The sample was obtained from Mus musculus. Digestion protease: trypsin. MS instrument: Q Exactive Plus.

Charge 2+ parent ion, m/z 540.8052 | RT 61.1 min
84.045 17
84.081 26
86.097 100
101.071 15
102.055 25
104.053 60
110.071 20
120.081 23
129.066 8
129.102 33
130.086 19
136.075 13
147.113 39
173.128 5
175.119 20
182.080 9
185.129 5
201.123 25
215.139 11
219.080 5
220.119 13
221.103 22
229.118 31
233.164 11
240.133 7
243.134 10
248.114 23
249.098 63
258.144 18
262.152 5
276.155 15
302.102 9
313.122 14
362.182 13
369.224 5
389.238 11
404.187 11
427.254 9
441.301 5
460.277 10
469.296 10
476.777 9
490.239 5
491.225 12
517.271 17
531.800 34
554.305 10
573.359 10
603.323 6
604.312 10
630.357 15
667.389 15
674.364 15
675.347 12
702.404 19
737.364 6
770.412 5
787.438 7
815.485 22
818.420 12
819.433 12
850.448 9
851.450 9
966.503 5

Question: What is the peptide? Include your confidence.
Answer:
#1 QHIELALEK, 0.99

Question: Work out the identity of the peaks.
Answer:
84.045 immonium E-H2O
84.081 immonium K-NH3
86.097 immonium L/I
101.071 a1
102.055 immonium E
110.071 immonium H
129.102 y1-H2O
130.086 y1-NH3
147.113 y1
185.129 LA internal
215.139 IE-CO internal
243.134 IE internal
248.114 b2-H2O
249.098 b2-NH3
258.144 y2-H2O
276.155 y2
362.182 b3-NH3
389.238 y3
427.254 IELA internal
460.277 y4
476.777 y8 2+
490.239 b4-H2O
491.225 b4-NH3
531.800 precursor-H2O 2+
573.359 y5
603.323 b5-H2O
604.312 b5-NH3
674.364 b6-H2O
675.347 b6-NH3
702.404 y6
787.438 b7-H2O
815.485 y7

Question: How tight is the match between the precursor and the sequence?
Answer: theoretical_mz=540.8060; error=-1.5 ppm.

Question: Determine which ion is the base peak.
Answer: m/z 86.097 corresponds to immonium L/I, i.e. the immonium ion of leucine or isoleucine.